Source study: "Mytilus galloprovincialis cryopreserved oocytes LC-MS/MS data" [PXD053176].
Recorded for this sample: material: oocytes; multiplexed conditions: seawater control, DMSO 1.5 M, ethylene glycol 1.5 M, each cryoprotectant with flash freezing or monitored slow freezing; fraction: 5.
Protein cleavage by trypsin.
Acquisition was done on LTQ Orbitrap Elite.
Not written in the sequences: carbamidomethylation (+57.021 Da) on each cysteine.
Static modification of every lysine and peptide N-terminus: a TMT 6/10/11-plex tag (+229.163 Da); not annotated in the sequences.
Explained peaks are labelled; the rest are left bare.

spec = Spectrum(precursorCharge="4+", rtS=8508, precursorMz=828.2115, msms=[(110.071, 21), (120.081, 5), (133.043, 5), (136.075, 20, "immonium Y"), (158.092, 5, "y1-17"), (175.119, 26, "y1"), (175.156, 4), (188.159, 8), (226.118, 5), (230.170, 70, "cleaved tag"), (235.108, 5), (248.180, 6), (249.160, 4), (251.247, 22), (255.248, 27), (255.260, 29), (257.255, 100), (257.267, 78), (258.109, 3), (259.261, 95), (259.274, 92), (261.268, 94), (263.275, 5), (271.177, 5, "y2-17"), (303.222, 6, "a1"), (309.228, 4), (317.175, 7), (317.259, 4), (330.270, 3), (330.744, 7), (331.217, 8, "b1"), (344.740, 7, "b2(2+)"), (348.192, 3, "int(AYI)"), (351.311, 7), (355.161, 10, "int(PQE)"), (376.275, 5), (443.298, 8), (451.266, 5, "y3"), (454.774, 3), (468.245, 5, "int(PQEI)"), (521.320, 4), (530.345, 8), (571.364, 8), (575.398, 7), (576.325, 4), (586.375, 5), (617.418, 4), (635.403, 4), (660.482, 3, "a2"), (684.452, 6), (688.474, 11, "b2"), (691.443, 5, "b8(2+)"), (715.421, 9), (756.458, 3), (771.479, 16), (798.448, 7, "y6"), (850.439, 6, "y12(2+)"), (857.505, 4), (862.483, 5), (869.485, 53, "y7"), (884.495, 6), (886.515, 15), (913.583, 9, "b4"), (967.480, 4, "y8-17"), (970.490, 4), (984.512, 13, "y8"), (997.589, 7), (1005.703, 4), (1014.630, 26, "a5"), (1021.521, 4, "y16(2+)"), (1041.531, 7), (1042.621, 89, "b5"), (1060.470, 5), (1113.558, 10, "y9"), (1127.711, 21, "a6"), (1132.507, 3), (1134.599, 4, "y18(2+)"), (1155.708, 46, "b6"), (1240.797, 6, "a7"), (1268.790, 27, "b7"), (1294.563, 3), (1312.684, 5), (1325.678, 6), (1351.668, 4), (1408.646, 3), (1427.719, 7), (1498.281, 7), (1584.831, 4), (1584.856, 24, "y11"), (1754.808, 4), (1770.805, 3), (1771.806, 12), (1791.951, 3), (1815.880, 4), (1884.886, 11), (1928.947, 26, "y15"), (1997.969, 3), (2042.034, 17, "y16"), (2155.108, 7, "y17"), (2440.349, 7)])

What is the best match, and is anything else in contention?
1. TKPQEILLGGDDNKEDAYIAYLR	99%

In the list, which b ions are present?
b1, b2, b4, b5, b6, b7 and b8.